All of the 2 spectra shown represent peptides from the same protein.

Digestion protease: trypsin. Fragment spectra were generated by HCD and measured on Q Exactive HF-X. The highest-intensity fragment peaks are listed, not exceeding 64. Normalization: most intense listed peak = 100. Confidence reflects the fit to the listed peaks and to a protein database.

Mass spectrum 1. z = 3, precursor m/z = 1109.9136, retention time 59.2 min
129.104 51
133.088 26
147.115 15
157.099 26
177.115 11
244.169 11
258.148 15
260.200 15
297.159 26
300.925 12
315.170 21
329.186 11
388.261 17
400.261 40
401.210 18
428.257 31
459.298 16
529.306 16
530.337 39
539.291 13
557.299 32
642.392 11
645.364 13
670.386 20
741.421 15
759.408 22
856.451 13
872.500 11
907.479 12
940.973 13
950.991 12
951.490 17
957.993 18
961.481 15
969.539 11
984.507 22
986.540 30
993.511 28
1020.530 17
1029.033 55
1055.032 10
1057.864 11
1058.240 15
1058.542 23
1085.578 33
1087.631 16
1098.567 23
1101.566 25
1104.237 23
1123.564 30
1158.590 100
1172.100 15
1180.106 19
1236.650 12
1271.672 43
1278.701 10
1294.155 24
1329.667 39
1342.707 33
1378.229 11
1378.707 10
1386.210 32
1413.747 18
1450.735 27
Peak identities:
a2	129.104
y1	147.115
b2	157.099
b3	258.148
y2	260.200
b4-H2O	297.159
b4	315.170
y3	388.261
a5	400.261
int. TGLE	401.210
b5	428.257
y4	459.298
a6	529.306
y5	530.337
b6-H2O	539.291
b6	557.299
a7	642.392
y6	645.364
b7	670.386
b8	741.421
y7	759.408
b9	856.451
y8	872.500
b17(2+)	907.479
y18(2+)	940.973
b18(2+)	957.993
b10	969.539
b19-H2O(2+)	984.507
y9	986.540
b19(2+)	993.511
b20-NH3(2+)	1020.530
b20(2+)	1029.033
y20(2+)	1055.032
b21(2+)	1085.578
y10	1101.566
prec-NH3(3+)	1104.237
y21(2+)	1123.564
y11	1158.590
y22(2+)	1180.106
y23(2+)	1236.650
y12	1271.672
y24(2+)	1294.155
y25(2+)	1329.667
y13	1342.707
y26(2+)	1386.210
y14	1413.747
y27(2+)	1450.735
Peptide candidates:
1. GVTGLELADILHIDHDNTAALGDNLNDAAQIK	high

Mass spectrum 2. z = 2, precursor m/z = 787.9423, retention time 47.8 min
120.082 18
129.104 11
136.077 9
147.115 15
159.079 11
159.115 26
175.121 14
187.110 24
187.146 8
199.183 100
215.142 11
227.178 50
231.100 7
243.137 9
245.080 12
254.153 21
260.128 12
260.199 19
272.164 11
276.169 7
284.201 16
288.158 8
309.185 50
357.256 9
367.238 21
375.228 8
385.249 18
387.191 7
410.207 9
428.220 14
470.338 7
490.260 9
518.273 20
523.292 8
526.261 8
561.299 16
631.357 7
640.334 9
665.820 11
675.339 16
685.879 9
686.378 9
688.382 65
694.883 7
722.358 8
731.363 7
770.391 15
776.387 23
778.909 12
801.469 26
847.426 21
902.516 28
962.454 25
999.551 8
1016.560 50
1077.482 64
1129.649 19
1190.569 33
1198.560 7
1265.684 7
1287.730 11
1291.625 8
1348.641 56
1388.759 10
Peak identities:
a2	159.115
y1	175.121
b2	187.110
int. GTL-H2O	254.153
int. TGT	260.128
int. GTL	272.164
y2	276.169
b3	288.158
b5-H2O	428.220
y4	518.273
y5	631.357
y13-H2O(2+)	685.879
y13-NH3(2+)	686.378
y6	688.382
y13(2+)	694.883
y7	801.469
y8	902.516
y9	1016.560
y10	1129.649
y13	1388.759
Peptide candidates:
1. SVTGTLNTLGLNQTR	high
Probable co-eluting peptide: LLGTLDDATNADDLK, 2+, precursor 787.91. Ions: y1 147.115, b2 227.178, y2 260.199, b3 284.201, y3 375.228, b4 385.249, y4 490.260, y6 675.339, y7 776.387, y8 847.426, y9 962.454, y10 1077.482, y11 1190.569, y13 1348.641

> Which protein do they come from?
Cof-type HAD-IIB family hydrolase (KII88_07075, A0AB35G046, Leuconostoc gelidum).

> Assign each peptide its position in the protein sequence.
SVTGTLNTLGLNQTR (48-62), GVTGLELADILHIDHDNTAALGDNLNDAAQIK (203-234).

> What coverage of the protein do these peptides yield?
Covered: 47 of 275 residues = 17%.